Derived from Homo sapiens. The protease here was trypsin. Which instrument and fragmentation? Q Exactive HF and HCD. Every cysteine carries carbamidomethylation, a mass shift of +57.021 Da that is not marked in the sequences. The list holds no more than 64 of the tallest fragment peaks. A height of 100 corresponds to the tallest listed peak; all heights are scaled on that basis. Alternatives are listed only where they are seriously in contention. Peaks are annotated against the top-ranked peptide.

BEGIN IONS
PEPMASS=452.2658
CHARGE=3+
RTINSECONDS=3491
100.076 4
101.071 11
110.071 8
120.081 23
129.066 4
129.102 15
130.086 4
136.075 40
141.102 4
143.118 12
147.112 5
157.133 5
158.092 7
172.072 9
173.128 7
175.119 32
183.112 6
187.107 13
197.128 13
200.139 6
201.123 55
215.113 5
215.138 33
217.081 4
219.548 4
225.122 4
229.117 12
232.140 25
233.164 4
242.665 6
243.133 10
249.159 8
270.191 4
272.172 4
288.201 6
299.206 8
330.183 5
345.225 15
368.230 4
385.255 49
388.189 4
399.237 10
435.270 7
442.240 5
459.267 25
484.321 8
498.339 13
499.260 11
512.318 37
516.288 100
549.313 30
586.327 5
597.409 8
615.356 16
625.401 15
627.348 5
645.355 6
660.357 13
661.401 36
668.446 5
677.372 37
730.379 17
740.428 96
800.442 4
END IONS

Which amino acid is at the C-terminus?
Arginine, i.e. R.

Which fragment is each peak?
516.29 [y5] | 740.43 [b6] | 201.12 [LD-CO internal] | 512.32 [b4] | 215.14 [EL-CO internal] | 175.12 [y1] | 459.27 [y4] | 232.14 [y2] | 730.38 [y7] | 615.36 [y6] | 345.23 [y3] | 625.40 [b5] | 229.12 [LD internal] | 499.26 [y5-NH3] | 243.13 [EL internal] | 399.24 [b3] | 172.07 [GN internal] | 597.41 [a5] | 484.32 [a4] | 158.09 [y1-NH3] | 215.11 [y2-NH3] | 442.24 [y4-NH3] | 225.12 [EL-H2O internal] | 270.19 [b2]

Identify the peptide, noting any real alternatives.
LRELLDVGNIGR, probability 0.99

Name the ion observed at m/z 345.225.
mz=345.225; ion=y3; description=the last 3 residues (IGR), charge 1+

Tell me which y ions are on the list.
y1, y2, y3, y4, y5, y6 and y7.

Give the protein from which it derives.
1-phosphatidylinositol 4,5-bisphosphate phosphodiesterase beta-1 (PLCB1, Q9NQ66), residues 86 to 97.

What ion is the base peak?
m/z 516.288 = y5; the last 5 residues (GNIGR), charge 1+.